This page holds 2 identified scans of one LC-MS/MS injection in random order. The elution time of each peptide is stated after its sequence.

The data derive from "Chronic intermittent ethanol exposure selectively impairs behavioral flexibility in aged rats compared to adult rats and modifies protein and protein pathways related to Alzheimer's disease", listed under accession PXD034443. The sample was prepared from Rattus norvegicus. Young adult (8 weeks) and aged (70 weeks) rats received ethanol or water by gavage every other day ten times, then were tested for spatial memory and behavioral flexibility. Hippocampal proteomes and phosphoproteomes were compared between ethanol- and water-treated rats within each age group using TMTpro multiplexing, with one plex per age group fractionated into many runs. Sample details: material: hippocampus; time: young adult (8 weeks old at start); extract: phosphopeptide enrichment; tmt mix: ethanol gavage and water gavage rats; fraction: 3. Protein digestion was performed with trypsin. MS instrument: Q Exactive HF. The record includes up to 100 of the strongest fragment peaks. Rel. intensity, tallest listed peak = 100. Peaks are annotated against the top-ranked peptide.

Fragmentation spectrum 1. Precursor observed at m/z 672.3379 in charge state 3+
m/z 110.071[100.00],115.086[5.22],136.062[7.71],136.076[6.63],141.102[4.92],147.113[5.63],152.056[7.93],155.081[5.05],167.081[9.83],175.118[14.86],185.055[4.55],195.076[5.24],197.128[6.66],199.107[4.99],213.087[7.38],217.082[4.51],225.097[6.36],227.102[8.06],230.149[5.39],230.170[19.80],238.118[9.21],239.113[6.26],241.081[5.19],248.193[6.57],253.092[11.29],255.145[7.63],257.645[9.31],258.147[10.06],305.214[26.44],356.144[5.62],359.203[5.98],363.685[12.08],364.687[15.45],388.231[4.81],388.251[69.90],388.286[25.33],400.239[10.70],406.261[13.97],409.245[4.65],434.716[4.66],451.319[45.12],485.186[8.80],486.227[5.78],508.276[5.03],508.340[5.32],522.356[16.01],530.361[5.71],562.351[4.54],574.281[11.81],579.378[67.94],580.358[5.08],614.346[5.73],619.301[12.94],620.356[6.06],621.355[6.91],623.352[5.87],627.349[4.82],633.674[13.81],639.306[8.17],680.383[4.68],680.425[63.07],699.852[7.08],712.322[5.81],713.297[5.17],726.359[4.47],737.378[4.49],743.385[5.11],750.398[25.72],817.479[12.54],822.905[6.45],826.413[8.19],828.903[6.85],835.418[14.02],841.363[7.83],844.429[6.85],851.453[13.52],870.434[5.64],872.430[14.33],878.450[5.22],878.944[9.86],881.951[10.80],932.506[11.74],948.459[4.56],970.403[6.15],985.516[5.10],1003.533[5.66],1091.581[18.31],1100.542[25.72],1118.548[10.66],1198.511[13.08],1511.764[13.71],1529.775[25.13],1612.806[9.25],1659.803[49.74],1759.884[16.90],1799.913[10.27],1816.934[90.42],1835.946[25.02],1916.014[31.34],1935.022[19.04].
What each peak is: y1 (451.319), y2 (522.356), y3 (579.378), y4 (680.425), y5 (817.479), y5 2+ (409.245), y6 (932.506), y11 (1529.775), b1 (486.227), b3 (712.322), b4 (841.363), b5 (970.403), b7 (1198.511), y3-NH3 (562.351), y5-H2O 2+ (400.239), y11-H2O (1511.764), b3-H3PO4 (614.346), b4-H3PO4 (743.385), b5-H3PO4 (872.430), b6-H3PO4 (985.516), b7-H3PO4 (1100.542), b8-H3PO4 2+ (619.301), internal PEE (356.144), internal PEEE (485.186), internal PEEEID (713.297), immonium H (110.071), whole tag (305.214)
Putative peptide: [+304.2071]-T[+79.9663]PEEEIDHTGAK[+304.2071]
ID confidence: 0.99
tR = 55.3 min

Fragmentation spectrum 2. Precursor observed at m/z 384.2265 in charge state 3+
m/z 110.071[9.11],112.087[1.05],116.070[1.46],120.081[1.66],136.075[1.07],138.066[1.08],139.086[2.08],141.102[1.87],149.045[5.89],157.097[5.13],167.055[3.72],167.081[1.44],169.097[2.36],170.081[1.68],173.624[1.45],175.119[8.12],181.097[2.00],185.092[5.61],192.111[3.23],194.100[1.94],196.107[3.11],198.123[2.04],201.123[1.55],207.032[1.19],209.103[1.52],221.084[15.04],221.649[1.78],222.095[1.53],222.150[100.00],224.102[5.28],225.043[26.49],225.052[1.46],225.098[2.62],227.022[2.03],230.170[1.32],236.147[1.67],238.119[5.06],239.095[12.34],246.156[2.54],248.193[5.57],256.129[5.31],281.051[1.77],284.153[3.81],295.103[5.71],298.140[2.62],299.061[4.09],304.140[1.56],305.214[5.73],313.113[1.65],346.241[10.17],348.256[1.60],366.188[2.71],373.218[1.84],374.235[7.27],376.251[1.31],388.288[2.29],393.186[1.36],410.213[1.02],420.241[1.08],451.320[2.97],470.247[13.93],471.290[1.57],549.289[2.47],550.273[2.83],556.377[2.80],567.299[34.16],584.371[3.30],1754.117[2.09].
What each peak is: y1 (175.119), y2 (246.156), y3 2+ (192.111), y4 (470.247), y5 (567.299), y5 2+ (284.153), b1 (374.235), b2 (471.290), b3 (584.371), y3-NH3 (366.188), y5-H2O (549.289), y5-NH3 (550.273), a1 (346.241), a3 (556.377), internal PSHA (393.186), immonium H (110.071), immonium R-NH3 (112.087), whole tag (305.214)
Putative peptide: [+304.2071]-S[-18.0106]PLPSHAR
ID confidence: 0.90
tR = 31.7 min